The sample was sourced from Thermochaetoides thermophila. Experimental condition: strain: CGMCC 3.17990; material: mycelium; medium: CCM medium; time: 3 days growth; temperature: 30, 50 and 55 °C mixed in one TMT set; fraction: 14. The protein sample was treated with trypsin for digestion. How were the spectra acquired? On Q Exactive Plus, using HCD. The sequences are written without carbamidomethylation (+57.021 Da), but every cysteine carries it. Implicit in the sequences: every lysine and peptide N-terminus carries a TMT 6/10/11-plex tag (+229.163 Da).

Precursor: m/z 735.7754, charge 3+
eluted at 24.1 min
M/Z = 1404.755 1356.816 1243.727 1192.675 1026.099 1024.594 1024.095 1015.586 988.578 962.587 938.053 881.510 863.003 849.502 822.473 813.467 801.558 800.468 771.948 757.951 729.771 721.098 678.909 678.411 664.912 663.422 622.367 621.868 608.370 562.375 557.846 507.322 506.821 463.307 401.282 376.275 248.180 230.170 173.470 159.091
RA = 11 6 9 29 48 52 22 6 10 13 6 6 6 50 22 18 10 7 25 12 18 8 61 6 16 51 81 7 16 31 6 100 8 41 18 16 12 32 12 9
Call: TLKPDTEIWTVSK
Conf.: confident
Close rivals: n/a
Chemical formula: C93[13C]12H172N19[15N]3O28
Calculated monoisotopic mass: 2204.3025 Da
Precursor error: +0.8 ppm
Explained intensity: 74%
Cleavages seen: 11 of 12
Protein match: Carbon-sulfur lyase-like protein (CTHT_0051380, G0SDD3)
Protein's organism: Chaetomium thermophilum
Residues whose order the peaks leave open: P4-D5
Fragment ions:
507.322	b5++
622.367	b7++
678.909	b8++
663.422	y4
849.502	y5
463.307	y2
230.170	intact tag
562.375	y3
1192.675	y8
771.948	b9++
822.473	b10++
813.467	b10-H2O++
729.771	prec-H2O+++
401.282	b3++
376.275	y1
962.587	y6
1404.755	y10
801.558	b3
159.091	immonium W
1243.727	b7
863.003	b11-H2O++
881.510	y11++
557.846	b6++
938.053	y12++
1356.816	b8